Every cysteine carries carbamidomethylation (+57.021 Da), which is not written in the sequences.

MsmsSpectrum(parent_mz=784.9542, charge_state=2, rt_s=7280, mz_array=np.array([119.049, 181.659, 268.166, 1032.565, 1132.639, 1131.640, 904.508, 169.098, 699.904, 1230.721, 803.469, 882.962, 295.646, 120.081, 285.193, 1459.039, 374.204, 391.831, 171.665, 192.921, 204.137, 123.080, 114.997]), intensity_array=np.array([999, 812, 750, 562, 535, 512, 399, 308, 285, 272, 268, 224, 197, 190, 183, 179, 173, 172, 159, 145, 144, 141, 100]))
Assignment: AVPAVVQTLSDLLSR [0.99]
Mods: none
Molecular formula: C69H121N19O22
Precursor mass error: +0.3 ppm
Bonds covered: 7 of 14
Protein: Conserved protein (Rv3683, I6X827)
Protein's organism: Mycobacterium tuberculosis
Order not shown by the fragments: A1-V2, L9-R15
Fragment annotation: b3 at 268.166, y9 at 1032.565, y10 13C at 1132.639, y10 at 1131.640, y8 at 904.508, y13++ at 699.904, y11 at 1230.721, y7 at 803.469

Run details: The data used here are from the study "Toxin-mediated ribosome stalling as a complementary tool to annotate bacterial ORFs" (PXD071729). Source species: Mycobacterium tuberculosis H37Rv. Digested with trypsin. Measurements were performed with Orbitrap Eclipse as the instrument.